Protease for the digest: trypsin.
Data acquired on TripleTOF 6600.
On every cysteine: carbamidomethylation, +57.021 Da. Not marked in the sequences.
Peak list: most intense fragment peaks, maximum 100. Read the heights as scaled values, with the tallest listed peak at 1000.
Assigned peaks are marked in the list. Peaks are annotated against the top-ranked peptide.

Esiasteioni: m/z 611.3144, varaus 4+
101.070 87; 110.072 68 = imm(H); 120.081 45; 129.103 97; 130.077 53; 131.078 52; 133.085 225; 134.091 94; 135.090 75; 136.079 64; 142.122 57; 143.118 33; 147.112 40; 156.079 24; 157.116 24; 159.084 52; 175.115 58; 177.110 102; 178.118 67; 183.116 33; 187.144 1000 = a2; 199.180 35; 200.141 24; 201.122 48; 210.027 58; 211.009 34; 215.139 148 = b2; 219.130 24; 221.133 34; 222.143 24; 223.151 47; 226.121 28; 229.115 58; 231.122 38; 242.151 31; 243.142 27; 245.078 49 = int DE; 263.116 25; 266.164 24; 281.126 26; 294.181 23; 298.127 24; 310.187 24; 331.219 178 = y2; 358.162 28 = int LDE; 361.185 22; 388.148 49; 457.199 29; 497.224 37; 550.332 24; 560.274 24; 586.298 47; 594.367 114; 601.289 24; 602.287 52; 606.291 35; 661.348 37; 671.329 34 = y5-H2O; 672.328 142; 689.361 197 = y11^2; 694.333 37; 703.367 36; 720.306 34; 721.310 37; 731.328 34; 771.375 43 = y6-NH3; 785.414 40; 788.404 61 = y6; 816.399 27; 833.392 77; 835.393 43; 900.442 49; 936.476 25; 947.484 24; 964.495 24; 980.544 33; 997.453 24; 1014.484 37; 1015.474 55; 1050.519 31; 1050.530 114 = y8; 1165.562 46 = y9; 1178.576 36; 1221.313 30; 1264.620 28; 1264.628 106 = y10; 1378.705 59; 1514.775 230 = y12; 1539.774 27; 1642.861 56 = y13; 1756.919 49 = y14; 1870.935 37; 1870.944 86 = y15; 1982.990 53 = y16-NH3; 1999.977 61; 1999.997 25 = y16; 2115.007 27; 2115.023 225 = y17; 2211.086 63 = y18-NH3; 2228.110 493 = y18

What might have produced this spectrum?
TILDENNKHIVDYVVENDRR
Conf.: secure
Other possibilities: -

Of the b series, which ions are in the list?
b2.